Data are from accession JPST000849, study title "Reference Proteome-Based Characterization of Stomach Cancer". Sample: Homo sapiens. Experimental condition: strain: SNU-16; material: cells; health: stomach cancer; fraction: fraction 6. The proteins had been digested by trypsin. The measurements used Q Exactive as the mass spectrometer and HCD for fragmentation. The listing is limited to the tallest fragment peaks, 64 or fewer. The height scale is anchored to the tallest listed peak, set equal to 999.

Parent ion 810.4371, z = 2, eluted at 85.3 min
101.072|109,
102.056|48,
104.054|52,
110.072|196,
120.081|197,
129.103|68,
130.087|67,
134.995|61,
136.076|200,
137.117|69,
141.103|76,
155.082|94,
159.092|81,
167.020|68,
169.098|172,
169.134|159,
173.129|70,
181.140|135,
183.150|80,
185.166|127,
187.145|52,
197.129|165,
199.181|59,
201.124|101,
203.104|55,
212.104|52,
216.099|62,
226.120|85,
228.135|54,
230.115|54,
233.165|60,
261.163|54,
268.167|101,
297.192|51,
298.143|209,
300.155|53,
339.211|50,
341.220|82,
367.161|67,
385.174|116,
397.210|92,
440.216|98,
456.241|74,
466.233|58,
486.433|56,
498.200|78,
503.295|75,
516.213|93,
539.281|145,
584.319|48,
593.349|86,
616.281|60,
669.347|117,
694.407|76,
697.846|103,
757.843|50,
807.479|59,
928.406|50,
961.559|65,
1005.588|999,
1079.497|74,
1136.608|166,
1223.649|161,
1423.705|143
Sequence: VPAESMPTLTPAFPR[Label:13C(6)] (0.99)
Modifications: a heavy SILAC label on R15
Monoisotopic mass: 1618.8484 Da
Mass error: +6.9 ppm
Protein: Lysine-specific demethylase 3B (KDM3B, Q7LBC6)
Position in protein: 593-607
Fragment assignments:
ion	m/z
y1	181.140
y5	593.349
y6	694.407
y7	807.479
y9	1005.588
y9++	503.295
y10	1136.608
y11	1223.649
b2	197.129
b3	268.167
b4	397.210
y2-NH3	261.163
b5-H2O	466.233
a2	169.134
internal PAE	298.143
internal PAES	385.174
internal PAESM	516.213
E immonium	102.056
M immonium	104.054
F immonium	120.081